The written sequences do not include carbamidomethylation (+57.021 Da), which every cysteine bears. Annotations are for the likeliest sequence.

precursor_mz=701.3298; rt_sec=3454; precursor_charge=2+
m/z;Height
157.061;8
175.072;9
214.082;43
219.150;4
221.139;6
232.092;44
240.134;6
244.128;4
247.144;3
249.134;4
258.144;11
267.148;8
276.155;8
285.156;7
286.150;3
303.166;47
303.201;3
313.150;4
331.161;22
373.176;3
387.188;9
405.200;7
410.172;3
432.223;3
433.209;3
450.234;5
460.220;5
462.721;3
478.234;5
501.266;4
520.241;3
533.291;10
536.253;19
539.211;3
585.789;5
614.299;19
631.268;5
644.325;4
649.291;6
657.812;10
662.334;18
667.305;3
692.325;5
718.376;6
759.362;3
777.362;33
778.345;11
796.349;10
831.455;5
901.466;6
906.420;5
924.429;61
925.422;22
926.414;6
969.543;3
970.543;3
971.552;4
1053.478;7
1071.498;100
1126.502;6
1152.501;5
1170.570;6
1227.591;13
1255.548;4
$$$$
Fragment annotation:
- y2 +EK, 276.16
- y3 +E, 405.20
- y4 +K, 533.29
- y5 +E, 662.33
- y6 +D, 777.36
- y7 +F, 924.43
- y7^2, 462.72
- y8 +F, 1071.50
- y8^2, 536.25
- y9 +V, 1170.57
- y9^2, 585.79
- y10 +G, 1227.59
- y10^2, 614.30
- y11^2 +S, 657.81
- b2 +SS, 175.07
- b3 +G, 232.09
- b4 +V, 331.16
- b5 +F, 478.23
- b10, 1126.50
- b11 +E, 1255.55
- y2-H2O, 258.14
- y3-H2O, 387.19
- y5-H2O, 644.33
- y7-H2O, 906.42
- y8-H2O, 1053.48
- b2-H2O, 157.06
- b3-H2O, 214.08
- b4-H2O, 313.15
- b5-H2O, 460.22
- a4, 303.17
- a5, 450.23
- precursor-H2O^2, 692.33
- internal VF-CO, 219.15
- internal SGV, 244.13
- internal VF, 247.14
- internal FFD, 410.17
- internal FDEK, 520.24
- internal FFDE, 539.21
Top candidate: SSGVFFDEKEEK
Match confidence: confident
Chemical formula: C62H92N14O23
Calculated monoisotopic mass: 1400.6460 Da
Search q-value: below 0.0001
Taxon: Aquifex aeolicus
Precursor neutral mass: 1400.645 Da
Order not fixed by the main ion series: none

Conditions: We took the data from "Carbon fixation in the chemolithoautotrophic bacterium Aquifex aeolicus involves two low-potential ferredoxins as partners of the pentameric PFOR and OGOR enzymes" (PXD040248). Species: Aquifex aeolicus. Recorded for this sample: strain: VF5; material: cells; medium: SME mineral medium with thiosulfate under H2/CO2; time: late exponential phase; extract: total protein extract (5% SDS), S-Trap digestion. Cleavage enzyme: trypsin. Acquisition details: instrument Q Exactive, fragmentation HCD.